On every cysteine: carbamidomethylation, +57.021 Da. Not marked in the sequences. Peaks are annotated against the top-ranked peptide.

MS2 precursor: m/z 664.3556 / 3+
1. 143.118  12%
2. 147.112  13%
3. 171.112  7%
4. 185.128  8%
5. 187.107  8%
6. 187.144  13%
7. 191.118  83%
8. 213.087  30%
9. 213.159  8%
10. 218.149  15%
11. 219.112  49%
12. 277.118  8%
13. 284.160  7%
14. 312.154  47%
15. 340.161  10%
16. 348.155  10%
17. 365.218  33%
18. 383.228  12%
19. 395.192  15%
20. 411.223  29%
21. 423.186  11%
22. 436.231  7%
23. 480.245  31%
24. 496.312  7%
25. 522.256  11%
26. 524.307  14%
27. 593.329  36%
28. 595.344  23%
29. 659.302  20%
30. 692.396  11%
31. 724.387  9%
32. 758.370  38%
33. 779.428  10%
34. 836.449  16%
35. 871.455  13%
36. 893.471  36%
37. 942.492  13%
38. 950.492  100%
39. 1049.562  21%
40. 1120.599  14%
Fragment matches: 143.118 -> AV-CO internal; 147.112 -> y1; 171.112 -> AV internal; 185.128 -> LA internal; 187.107 -> SV internal; 191.118 -> a2; 213.087 -> PD internal; 213.159 -> VL internal; 218.149 -> y2; 219.112 -> b2; 277.118 -> FE internal; 312.154 -> PDV internal; 348.155 -> b3; 365.218 -> y3; 411.223 -> PDVV internal; 480.245 -> y4; 524.307 -> PDVVL internal; 593.329 -> y5; 595.344 -> PDVVLA internal; 659.302 -> b6; 692.396 -> y6; 758.370 -> b7; 779.428 -> y7; 836.449 -> y8; 871.455 -> b8; 893.471 -> y9; 942.492 -> b9; 950.492 -> y10; 1049.562 -> y11; 1120.599 -> y12
Best match: AFEPDVVLAVGGGSVLDFAK
Match confidence: high
Other possibilities: nothing close
Elemental formula: C92H143N21O28
Theoretical neutral mass: 1990.0411 Da
Mass error: +1.9 ppm
Share of listed intensity explained: 88%
Bond coverage: 16 of 19
Source protein: NADPH-dependent butanol dehydrogenase (COPRO5265_1050, B5Y9C1)
Taxon: Coprothermobacter proteolyticus
Residues whose order the peaks leave open: A1-F2, P4-V6

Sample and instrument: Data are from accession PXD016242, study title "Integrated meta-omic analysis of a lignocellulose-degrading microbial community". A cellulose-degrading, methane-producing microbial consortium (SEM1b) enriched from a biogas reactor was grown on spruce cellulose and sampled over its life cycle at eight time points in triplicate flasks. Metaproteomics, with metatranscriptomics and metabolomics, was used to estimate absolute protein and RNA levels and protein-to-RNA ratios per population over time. Conditions of this sample: organism: SEM1b microbial consortium (Ruminiclostridium thermocellum, Coprothermobacter proteolyticus, Methanothermobacter thermautotrophicus and others); material: cells from culture; medium: spruce cellulose medium; time: 18 h. Peptides were produced with trypsin as the protease. Run on Q Exactive, fragmented with HCD.